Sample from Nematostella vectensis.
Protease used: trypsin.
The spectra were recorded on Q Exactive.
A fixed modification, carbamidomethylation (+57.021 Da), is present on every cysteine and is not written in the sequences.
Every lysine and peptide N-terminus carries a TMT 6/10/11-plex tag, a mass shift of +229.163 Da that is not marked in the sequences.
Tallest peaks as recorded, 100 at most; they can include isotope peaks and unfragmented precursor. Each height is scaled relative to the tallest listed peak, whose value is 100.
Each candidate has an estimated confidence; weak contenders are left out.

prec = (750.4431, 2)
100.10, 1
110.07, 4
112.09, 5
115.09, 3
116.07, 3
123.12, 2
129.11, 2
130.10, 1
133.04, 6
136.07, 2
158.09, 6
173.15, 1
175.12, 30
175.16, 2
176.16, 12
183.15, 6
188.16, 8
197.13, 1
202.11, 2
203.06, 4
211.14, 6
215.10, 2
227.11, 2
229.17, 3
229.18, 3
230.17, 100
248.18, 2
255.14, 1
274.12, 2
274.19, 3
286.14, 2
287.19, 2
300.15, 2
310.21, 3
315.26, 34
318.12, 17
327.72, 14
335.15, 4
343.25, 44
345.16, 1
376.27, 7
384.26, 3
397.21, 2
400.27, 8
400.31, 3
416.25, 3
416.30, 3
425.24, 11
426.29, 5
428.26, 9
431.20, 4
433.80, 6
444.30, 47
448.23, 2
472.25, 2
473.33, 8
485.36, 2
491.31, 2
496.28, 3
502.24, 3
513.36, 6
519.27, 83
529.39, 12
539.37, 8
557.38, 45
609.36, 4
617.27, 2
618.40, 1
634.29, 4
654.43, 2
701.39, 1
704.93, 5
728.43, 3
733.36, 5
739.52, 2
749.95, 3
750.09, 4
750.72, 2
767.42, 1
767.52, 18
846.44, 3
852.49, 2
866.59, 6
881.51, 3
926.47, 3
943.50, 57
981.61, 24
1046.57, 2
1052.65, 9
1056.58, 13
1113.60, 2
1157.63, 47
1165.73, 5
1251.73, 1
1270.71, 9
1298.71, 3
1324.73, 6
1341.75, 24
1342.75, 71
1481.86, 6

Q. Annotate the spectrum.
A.
175.12 → y(1)
335.15 → y(2)
448.23 → y(3)
519.27 → y(4)
634.29 → y(5)
733.36 → y(6)
846.44 → y(7)
943.50 → y(8)
472.25 → y(8)++
1056.58 → y(9)
1157.63 → y(10)
343.25 → b(1)
444.30 → b(2)
557.38 → b(3)
654.43 → b(4)
767.52 → b(5)
866.59 → b(6)
981.61 → b(7)
1052.65 → b(8)
1165.73 → b(9)
158.09 → y(1)-NH3
318.12 → y(2)-NH3
431.20 → y(3)-NH3
502.24 → y(4)-NH3
617.27 → y(5)-NH3
926.47 → y(8)-NH3
426.29 → b(2)-H2O
539.37 → b(3)-H2O
315.26 → a(1)
416.30 → a(2)
529.39 → a(3)
739.52 → a(5)
183.15 → internal-LP-CO
211.14 → internal-LP
215.10 → internal-VD
274.12 → internal-LC
286.14 → internal-VDA
300.15 → internal-DAL
310.21 → internal-PIV
345.16 → internal-ALC
425.24 → internal-PIVD
496.28 → internal-PIVDA
609.36 → internal-PIVDAL
112.09 → imm R-NH3
129.11 → imm R
133.04 → imm C(cam)
230.17 → intact tag

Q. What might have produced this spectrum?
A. ITLPIVDALCR
Probability correct: 0.99